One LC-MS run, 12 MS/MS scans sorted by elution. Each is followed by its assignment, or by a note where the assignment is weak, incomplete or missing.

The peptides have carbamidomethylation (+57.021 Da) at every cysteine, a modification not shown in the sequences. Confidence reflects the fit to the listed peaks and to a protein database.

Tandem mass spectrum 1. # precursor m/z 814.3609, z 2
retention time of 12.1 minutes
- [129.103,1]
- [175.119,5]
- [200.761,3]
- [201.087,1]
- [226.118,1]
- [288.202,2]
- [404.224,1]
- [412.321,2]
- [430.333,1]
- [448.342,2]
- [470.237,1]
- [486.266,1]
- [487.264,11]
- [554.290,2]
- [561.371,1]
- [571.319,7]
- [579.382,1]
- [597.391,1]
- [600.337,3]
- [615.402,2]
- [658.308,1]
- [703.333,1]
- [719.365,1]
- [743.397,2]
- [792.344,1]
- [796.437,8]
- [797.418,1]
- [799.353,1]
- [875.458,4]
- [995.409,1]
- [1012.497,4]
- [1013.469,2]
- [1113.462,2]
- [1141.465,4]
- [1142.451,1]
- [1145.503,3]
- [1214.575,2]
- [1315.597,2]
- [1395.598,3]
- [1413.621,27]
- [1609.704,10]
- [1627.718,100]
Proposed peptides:
1. VDNSSLTGESEPQSR with a sodium ion in place of a proton (+21.982 Da); the site is not settled (prob. 40%)
Fragment ions: 1627.718 prec, 1413.621 y13, 487.264 y4, 175.119 y1, 1141.465 b11, 1395.598 y13-H2O, 1113.462 a11, 995.409 b10-NH3, 703.333 y6, 470.237 y4-NH3

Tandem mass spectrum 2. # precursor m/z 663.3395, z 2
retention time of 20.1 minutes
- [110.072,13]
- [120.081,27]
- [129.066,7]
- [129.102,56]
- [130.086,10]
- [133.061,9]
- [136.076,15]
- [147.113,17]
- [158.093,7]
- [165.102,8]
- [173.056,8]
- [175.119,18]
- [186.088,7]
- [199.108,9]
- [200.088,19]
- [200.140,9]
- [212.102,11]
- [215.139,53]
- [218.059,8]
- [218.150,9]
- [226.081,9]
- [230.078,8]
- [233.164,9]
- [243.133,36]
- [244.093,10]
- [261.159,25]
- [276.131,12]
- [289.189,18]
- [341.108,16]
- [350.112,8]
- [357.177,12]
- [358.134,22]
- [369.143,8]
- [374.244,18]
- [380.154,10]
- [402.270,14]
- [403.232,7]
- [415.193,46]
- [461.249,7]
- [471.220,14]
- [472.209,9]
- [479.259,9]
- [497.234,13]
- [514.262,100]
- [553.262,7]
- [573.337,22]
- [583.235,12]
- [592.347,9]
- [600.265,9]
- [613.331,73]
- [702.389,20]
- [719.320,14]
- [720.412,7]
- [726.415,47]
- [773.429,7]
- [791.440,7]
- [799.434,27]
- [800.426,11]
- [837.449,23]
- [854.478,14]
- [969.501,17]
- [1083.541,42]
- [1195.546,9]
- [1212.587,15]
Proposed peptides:
1. IENDQLVVN[-17.0265]GNK (prob. 55%)
2. IENDQLVVNGN[-17.0265]K (prob. 15%)
Too few site-determining ions to place the modification firmly.
Fragment ions (top candidate): 514.262 y5, 613.331 y6, 129.102 y1-H2O, 215.139 a2, 726.415 y7, 415.193 y4, 1083.541 y10, 243.133 b2, 261.159 y2, 837.449 y8-NH3, 358.134 internal NDQ, 969.501 y9, 147.113 y1, 1212.587 y11, 471.220 internal NDQL, 854.478 y8, 497.234 y5-NH3, 583.235 b5-NH3, 357.177 b3, 130.086 y1-NH3, 244.093 internal EN, 600.265 b5, 226.081 internal EN-H2O, 472.209 b4, 230.078 internal ND

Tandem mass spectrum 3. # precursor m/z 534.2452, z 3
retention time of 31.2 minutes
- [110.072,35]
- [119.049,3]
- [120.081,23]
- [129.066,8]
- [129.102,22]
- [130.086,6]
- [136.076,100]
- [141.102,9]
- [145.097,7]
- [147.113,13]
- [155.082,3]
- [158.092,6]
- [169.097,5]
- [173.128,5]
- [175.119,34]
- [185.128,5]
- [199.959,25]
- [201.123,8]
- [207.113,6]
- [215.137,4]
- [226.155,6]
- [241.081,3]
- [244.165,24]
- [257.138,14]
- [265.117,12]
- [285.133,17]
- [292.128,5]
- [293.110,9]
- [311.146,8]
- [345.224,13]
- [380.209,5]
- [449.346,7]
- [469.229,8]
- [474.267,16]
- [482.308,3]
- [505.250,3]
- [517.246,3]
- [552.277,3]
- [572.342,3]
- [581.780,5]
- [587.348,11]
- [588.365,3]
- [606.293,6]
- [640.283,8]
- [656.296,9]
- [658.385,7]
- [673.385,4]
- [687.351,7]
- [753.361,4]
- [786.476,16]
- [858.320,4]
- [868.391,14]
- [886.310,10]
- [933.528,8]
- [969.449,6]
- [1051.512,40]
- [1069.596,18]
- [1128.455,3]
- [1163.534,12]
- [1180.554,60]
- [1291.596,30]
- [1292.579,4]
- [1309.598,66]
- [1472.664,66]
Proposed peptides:
1. GAYEEGQEQLEAVR with a sodium ion in place of a proton (+21.982 Da); the site is not settled (prob. 90%)
Taxon: Apis mellifera
Fragment ions: 136.076 imm. Y, 1309.598 y11, 1472.664 y12, 1180.554 y10, 1051.512 y9, 175.119 y1, 1291.596 y11-H2O, 474.267 y4, 345.224 y3, 265.117 internal YE-CO, 1163.534 y10-NH3, 587.348 y5, 886.310 b8, 293.110 internal YE, 129.066 b2, 158.092 y1-NH3, 581.780 y10-H2O²⁺, 292.128 b3, 858.320 a8, 1292.579 y11-NH3

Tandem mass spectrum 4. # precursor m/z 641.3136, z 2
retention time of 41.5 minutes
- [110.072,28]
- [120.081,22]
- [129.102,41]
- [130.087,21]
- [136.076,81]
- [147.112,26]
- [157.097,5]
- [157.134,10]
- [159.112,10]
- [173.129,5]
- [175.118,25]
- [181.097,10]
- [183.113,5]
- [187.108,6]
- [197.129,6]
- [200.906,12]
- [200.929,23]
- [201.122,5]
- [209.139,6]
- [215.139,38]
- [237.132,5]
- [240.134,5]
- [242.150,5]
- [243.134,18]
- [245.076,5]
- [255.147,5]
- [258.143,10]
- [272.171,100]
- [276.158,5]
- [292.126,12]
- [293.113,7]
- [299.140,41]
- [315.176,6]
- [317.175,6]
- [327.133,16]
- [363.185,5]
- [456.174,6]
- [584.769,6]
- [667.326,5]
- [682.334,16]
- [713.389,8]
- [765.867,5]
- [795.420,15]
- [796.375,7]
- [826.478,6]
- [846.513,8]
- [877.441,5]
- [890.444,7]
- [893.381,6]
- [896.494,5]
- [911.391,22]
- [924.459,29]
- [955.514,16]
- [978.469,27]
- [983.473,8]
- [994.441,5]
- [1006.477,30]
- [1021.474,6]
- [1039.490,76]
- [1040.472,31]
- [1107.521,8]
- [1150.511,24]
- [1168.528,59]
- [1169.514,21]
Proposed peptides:
1. IEDELAALEEK, carrying a sodium ion in place of a proton (+21.982 Da) at an undetermined site (prob. 90%)
Taxon: Apis mellifera
Fragment ions: 1039.490 y9, 1168.528 y10, 129.102 y1-H2O, 215.139 a2, 1006.477 b9, 924.459 y8, 978.469 a9, 147.112 y1, 1150.511 y10-H2O, 130.087 y1-NH3, 243.134 b2, 682.334 y6, 795.420 y7, 258.143 y2-H2O, 1021.474 y9-H2O, 584.769 y10²⁺, 276.158 y2

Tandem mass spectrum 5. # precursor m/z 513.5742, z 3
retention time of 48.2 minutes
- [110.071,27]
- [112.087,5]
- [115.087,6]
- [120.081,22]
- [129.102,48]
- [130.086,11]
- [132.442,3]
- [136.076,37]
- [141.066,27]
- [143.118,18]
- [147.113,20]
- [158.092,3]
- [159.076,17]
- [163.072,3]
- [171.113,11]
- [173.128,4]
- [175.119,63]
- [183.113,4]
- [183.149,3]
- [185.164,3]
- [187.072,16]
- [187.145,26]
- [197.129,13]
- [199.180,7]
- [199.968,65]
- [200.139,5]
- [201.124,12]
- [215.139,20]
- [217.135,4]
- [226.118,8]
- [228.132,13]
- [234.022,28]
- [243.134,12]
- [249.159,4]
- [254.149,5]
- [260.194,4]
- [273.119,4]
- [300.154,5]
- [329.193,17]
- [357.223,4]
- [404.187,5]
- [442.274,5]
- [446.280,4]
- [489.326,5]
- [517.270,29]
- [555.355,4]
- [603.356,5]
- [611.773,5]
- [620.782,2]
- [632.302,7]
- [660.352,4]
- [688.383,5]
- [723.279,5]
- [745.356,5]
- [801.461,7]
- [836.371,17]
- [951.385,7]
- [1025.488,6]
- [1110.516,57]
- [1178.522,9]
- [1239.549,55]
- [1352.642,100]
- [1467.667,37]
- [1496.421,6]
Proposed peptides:
1. ADLESQLQDLNDR plus a sodium ion in place of a proton (+21.982 Da), site not determined (prob. 90%)
Taxon: Apis mellifera
Fragment ions: 1352.642 y11, 175.119 y1, 1110.516 y9, 1239.549 y10, 1467.667 y12, 517.270 y4, 159.076 a2, 187.072 b2, 112.087 imm. R-NH3, 611.773 y10-NH3²⁺, 300.154 b3, 404.187 y3, 273.119 y2-NH3, 158.092 y1-NH3

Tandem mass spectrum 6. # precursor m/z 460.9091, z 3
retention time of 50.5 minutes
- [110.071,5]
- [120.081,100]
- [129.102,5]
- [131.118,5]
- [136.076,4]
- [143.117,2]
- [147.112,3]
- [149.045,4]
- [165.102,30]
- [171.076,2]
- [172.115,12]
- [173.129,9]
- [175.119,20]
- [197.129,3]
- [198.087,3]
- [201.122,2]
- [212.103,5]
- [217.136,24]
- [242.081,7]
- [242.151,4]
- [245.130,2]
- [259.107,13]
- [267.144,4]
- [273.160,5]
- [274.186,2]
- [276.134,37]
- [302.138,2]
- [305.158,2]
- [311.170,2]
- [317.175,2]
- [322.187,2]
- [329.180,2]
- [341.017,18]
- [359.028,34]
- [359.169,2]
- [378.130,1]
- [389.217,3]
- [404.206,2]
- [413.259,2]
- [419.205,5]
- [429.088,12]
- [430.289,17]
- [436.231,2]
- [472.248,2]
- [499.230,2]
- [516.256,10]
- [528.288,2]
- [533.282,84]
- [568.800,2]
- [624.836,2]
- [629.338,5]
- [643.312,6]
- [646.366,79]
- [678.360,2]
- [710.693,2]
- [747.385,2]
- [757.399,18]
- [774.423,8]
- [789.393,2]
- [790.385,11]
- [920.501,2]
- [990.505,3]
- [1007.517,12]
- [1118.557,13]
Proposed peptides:
1. MLQSIFDDVRR selected as M+1 (prob. 99%)
Formula: C59H98N18O18S
Calculated monoisotopic mass: 1378.7027 Da
Backbone bonds with an ion: 8 of 10
Taxon: Apis mellifera
Fragment ions: 120.081 imm. F, 217.136 a2, 175.119 y1, 430.289 y3, 1118.557 y9-NH3, 1007.517 y8, 790.385 y6-NH3, 643.312 y5-NH3, 273.160 y4²⁺, 990.505 y8-NH3, 920.501 y7, 528.288 y4-NH3, 624.836 y10²⁺, 311.170 internal LQS-H2O, 413.259 y3-NH3, 404.206 y6²⁺, 789.393 y6-H2O, 329.180 internal LQS, 245.130 b2, 378.130 internal FDD

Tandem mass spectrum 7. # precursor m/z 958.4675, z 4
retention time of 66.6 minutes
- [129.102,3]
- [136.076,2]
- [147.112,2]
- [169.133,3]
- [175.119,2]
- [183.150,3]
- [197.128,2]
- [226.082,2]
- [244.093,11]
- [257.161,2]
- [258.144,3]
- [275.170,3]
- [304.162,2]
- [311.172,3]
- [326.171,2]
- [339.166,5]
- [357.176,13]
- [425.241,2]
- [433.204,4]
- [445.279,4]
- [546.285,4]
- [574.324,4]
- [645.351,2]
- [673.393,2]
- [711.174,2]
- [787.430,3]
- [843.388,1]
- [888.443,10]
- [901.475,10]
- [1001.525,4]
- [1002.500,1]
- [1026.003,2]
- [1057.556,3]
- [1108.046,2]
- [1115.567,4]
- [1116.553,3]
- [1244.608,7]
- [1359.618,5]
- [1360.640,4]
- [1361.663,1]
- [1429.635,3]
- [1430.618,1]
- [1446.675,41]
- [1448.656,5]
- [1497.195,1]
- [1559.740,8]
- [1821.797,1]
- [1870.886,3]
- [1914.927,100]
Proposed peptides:
1. VPIDANTKPCTWAARPWQGYMTNN[+0.9840]GVNNVEAVQK (prob. 50%)
2. VPIDANTKPCTWAARPWQGYMTNNGVNNVEAVQK selected as M+1 (prob. 15%)
3. VPIDAN[+0.9840]TKPCTWAARPWQGYMTNNGVNNVEAVQK (prob. 10%)
4. VPIDANTKPCTWAARPWQGYMTN[+0.9840]NGVNNVEAVQK (prob. 10%)
Taxon: Apis mellifera
Fragment ions (top candidate): 901.475 y8, 1244.608 y33³⁺, 1359.618 y24-NH3²⁺, 574.324 y5, 445.279 y4, 275.170 y2, 129.102 y1-H2O, 1057.556 y10, 787.430 y7, 258.144 y2-NH3, 169.133 a2, 136.076 imm. Y, 425.241 b4, 197.128 b2, 673.393 y6, 257.161 y2-H2O, 147.112 y1

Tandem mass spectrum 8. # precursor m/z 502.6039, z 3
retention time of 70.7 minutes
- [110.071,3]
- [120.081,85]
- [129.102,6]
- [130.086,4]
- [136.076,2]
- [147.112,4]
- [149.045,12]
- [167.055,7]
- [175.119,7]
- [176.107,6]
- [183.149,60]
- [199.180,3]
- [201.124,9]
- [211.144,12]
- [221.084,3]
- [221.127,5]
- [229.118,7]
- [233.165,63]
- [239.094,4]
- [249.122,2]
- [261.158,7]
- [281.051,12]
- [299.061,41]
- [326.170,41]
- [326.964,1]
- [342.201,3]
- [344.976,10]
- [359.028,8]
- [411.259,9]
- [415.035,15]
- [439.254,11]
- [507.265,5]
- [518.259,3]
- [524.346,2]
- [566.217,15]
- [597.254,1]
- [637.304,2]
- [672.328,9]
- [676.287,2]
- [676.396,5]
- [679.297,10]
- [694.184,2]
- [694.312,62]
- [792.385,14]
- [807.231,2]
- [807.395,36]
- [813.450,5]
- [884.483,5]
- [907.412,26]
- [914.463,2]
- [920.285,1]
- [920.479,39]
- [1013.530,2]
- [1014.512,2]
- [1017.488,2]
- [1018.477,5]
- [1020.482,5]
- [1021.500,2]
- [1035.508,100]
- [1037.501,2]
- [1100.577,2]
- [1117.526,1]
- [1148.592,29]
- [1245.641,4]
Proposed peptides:
1. FIPIDILPNEAGGK and a sodium ion in place of a proton (+21.982 Da), position not fixed by the fragments (prob. 90%)
Taxon: Apis mellifera
Fragment ions: 1035.508 y10, 120.081 imm. F, 233.165 a2, 694.312 y7, 183.149 internal IP-CO, 326.170 internal PID, 920.479 y9, 807.395 y8, 1148.592 y11, 211.144 internal IP, 439.254 internal IPID, 201.124 internal ID-CO, 261.158 b2, 229.118 internal ID, 129.102 y1-H2O, 1018.477 y10-NH3, 1245.641 b11, 130.086 y1-NH3, 147.112 y1, 518.259 y10²⁺, 342.201 internal IDI, 1017.488 y10-H2O, 597.254 y6

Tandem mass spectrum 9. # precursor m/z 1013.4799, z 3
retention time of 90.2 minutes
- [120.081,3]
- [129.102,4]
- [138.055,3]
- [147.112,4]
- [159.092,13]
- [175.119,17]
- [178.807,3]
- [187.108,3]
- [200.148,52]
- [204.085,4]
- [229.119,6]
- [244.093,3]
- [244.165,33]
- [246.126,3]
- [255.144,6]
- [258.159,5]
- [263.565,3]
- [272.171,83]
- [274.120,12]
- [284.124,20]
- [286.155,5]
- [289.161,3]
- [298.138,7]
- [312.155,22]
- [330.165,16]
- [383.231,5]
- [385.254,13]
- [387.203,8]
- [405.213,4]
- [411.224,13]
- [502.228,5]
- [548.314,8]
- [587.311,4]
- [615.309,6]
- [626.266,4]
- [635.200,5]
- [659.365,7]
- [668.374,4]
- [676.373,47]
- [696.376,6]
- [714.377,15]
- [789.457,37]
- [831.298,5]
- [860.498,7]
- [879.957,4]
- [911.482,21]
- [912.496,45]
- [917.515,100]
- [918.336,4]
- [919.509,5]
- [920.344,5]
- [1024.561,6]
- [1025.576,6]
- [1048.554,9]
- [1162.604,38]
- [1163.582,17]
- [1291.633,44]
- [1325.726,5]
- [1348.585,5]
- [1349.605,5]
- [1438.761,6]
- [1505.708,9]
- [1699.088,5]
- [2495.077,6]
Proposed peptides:
1. LDTVWVSCSGENP[+15.9949]ADVENMGAIQYIPR selected as M+1 (prob. 90%)
Formula: C130H201N35O45S2
Calculated monoisotopic mass: 3036.3957 Da
Backbone bonds with an ion: 17 of 26
Taxon: Apis mellifera
Fragment ions: 917.515 y8, 272.171 y2, 676.373 y5, 1291.633 y11, 1162.604 y10, 789.457 y6, 312.155 b3-H2O, 175.119 y1, 330.165 b3, 714.377 b6, 385.254 y3, 411.224 b4-H2O, 159.092 imm. W, 1505.708 y13, 1048.554 y9, 387.203 internal TVW, 548.314 y4, 860.498 y7, 255.144 y2-NH3, 615.309 b5, 229.119 b2, 696.376 b6-H2O, 1348.585 b12, 502.228 internal DTVW, 258.159 internal VW-CO, 286.155 internal VW, 405.213 internal IQY, 187.108 internal VS, 244.093 internal EN

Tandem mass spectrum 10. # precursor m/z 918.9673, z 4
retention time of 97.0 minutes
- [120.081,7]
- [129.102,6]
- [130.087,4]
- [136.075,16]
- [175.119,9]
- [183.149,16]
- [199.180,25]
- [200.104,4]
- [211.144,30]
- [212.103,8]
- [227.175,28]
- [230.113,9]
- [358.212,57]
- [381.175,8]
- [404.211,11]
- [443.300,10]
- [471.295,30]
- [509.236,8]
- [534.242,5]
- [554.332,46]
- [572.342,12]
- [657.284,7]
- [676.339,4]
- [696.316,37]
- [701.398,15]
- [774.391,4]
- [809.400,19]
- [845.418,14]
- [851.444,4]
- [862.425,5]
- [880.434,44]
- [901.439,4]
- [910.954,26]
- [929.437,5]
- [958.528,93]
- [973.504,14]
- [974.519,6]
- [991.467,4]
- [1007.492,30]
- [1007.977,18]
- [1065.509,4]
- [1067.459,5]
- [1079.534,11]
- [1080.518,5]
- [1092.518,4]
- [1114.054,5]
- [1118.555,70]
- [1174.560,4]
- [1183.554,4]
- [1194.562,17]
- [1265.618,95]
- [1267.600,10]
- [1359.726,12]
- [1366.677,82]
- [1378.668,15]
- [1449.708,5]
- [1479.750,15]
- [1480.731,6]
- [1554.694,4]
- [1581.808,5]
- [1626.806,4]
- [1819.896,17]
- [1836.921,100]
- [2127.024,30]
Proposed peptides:
1. LLVSLVQANRDEN[+0.9840]QGIDQTQAIADAQALYEAGEK (prob. 30%)
2. LLVSLVQANRDENQGIDQTQAIADAQALYEAGEK selected as M+1 (prob. 25%)
3. LLVSLVQAN[+0.9840]RDENQGIDQTQAIADAQALYEAGEK (prob. 25%)
Fragment ions (top candidate): 1836.921 prec²⁺, 1265.618 y12, 880.434 y8, 696.316 y6, 227.175 b2, 199.180 a2, 809.400 y7, 1194.562 y11, 136.075 imm. Y, 1378.668 y13, 1079.534 y10, 404.211 y4, 129.102 y1-H2O, 1480.731 b28-NH3²⁺, 1449.708 y14, 1581.808 b14, 862.425 y8-H2O, 991.467 y9-NH3, 1626.806 b30-NH3²⁺, 130.087 y1-NH3

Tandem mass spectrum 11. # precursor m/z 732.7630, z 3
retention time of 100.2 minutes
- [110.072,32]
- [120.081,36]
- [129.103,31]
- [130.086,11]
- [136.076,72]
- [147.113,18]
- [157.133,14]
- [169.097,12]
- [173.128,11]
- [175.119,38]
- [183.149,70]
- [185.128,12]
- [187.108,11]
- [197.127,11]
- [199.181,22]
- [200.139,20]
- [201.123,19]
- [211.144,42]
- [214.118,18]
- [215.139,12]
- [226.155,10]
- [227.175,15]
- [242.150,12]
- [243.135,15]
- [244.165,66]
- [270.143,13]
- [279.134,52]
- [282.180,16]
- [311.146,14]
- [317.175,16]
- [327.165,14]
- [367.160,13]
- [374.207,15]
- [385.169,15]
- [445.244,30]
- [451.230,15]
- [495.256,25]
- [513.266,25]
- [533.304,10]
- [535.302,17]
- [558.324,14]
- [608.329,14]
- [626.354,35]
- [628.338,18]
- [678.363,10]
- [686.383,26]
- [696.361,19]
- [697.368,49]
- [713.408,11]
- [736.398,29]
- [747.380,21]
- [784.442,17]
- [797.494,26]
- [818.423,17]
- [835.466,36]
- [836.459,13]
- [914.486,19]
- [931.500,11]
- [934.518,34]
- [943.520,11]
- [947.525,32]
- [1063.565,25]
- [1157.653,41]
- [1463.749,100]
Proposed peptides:
1. VSIPAGTSVIIPLYAIQIDPK selected as M+1 (prob. 90%)
Formula: C103H171N23O29
Calculated monoisotopic mass: 2194.2613 Da
Backbone bonds with an ion: 8 of 20
Taxon: Apis mellifera
Fragment ions: 136.076 imm. Y, 244.165 y2, 1157.653 y10, 626.354 b7, 947.525 y8, 129.103 y1-H2O, 445.244 internal PLYA, 686.383 internal PLYAIQ, 513.266 internal PAGTSV, 147.113 y1, 784.442 y7, 282.180 b3-H2O, 374.207 internal PLY, 327.165 internal PAGT, 558.324 internal PLYAI, 608.329 b7-H2O, 169.097 b2-H2O, 187.108 b2, 130.086 y1-NH3, 713.408 y6, 226.155 y2-H2O

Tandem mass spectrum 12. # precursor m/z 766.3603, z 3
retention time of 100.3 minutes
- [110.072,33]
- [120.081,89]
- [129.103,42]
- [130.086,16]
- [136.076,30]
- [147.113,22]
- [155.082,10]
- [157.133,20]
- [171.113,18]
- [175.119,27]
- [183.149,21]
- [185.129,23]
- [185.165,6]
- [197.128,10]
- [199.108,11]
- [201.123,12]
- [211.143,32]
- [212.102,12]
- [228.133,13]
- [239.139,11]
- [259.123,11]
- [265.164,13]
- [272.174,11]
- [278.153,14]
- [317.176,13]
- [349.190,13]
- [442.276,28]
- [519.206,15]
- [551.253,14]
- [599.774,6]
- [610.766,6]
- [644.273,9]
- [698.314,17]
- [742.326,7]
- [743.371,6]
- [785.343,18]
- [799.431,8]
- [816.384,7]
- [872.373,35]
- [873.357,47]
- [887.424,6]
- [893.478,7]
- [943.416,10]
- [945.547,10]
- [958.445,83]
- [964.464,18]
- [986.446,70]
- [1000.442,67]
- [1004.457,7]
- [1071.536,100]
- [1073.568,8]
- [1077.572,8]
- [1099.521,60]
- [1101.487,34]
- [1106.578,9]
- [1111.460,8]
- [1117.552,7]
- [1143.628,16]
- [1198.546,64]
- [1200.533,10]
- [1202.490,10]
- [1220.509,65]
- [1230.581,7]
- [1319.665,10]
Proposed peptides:
1. LAMQEFMILPTGASSFSDAMK with a sodium ion in place of a proton (+21.982 Da); the site is not settled (prob. 90%)
Taxon: Apis mellifera
Fragment ions: 1071.536 a9, 120.081 imm. F, 958.445 a8, 986.446 b8, 1000.442 y10, 1198.546 y12, 1099.521 b9, 873.357 b7, 129.103 y1-H2O, 872.373 y8, 1101.487 y11, 211.143 internal LP, 185.129 b2, 147.113 y1, 183.149 internal LP-CO, 157.133 a2, 171.113 internal PT-CO, 785.343 y7, 698.314 y6, 130.086 y1-NH3, 278.153 y2, 551.253 y5, 349.190 y3, 199.108 internal PT, 943.416 y9, 742.326 b6, 599.774 y12²⁺

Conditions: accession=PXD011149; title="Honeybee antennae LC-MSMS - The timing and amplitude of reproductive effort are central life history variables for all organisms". The sample was obtained from Apis mellifera. The study asks why honey bees selected for royal jelly production raise far more queens, focusing on sensory differences in nurse bees. Antennal proteomes of nurse bees from unselected Italian bees and royal jelly bees (3 colonies each) were compared by label-free quantification. Nurse bee antennae homogenized in liquid nitrogen, urea/thiourea/CHAPS lysis, trypsin digestion, high pH reversed-phase fractionation into 7 fractions; nano-LC-MS/MS on Q Exactive HF with EASY-nLC 1200; label-free quantification in PEAKS. Proteins were proteolysed with trypsin.